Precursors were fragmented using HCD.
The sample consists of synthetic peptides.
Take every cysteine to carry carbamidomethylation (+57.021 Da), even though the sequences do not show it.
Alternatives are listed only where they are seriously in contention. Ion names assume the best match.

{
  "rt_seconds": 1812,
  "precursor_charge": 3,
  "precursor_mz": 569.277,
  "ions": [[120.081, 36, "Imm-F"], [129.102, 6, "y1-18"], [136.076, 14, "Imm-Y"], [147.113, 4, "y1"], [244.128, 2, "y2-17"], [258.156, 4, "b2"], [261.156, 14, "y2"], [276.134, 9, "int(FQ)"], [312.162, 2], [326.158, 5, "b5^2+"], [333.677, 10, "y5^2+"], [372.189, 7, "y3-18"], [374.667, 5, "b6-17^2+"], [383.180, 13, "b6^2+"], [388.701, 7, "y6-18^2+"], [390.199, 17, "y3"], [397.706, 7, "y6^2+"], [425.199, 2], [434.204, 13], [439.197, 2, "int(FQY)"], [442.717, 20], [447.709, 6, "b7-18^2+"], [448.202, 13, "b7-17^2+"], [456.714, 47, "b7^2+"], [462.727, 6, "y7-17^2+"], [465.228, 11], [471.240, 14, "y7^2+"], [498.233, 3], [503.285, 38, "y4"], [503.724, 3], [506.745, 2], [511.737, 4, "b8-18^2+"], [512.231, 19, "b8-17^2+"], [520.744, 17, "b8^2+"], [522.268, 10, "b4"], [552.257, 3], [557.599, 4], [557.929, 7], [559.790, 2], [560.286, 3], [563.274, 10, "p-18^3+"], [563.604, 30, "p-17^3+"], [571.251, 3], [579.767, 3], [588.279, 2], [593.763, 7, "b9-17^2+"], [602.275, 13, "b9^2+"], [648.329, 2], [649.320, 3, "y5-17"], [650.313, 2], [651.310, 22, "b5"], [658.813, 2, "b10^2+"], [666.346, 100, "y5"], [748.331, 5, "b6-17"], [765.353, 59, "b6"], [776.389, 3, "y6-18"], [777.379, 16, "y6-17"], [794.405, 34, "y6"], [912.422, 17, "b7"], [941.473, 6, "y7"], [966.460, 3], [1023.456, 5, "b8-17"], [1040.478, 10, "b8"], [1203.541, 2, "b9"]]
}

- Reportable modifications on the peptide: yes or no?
  No reportable modification.

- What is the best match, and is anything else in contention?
  * TRTYENFQYLENK (high, 99%)

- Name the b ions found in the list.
  b2, b4, b5, b6, b7, b8, b9 and b10.

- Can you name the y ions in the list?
  y1, y2, y3, y4, y5, y6 and y7.

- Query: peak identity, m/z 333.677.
  m/z 333.677: y5^2+, the last 5 residues (YLENK), charge 2+.